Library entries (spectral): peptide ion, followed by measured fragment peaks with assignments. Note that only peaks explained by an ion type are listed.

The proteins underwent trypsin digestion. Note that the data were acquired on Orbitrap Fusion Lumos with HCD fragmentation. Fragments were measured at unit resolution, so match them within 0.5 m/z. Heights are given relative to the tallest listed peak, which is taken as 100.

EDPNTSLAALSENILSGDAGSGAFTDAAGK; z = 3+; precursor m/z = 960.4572
346.23 / 35.5 = y4 | 444.24 / 36.5 = y5-NH3 | 461.28 / 27.7 = y5 | 557.34 / 31.0 = b5 |
562.32 / 31.4 = y6 | 709.38 / 42.8 = y7 | 710.42 / 23.9 = y7 isotope | 739.38 / 24.0 = b7-H2O |
757.38 / 30.4 = b7 | 780.53 / 24.0 = y8 | 828.41 / 31.2 = b8 | 837.45 / 60.2 = y9 |
838.42 / 26.8 = y9 isotope | 899.42 / 61.7 = b9 | 924.49 / 39.6 = y10 | 981.54 / 97.8 = y11 |
982.50 / 56.7 = y11 isotope | 1012.55 / 36.4 = b10 | 1052.57 / 48.7 = y12 | 1053.54 / 23.7 = y12 isotope |
1167.61 / 25.6 = y13 | 1224.58 / 54.6 = y14 | 1225.55 / 43.9 = y14 isotope | 1311.62 / 100.0 = y15 |
1312.59 / 57.0 = y15 isotope | 1424.72 / 49.6 = y16 | 1425.72 / 35.6 = y16 isotope
Match confidence: very strong, 99%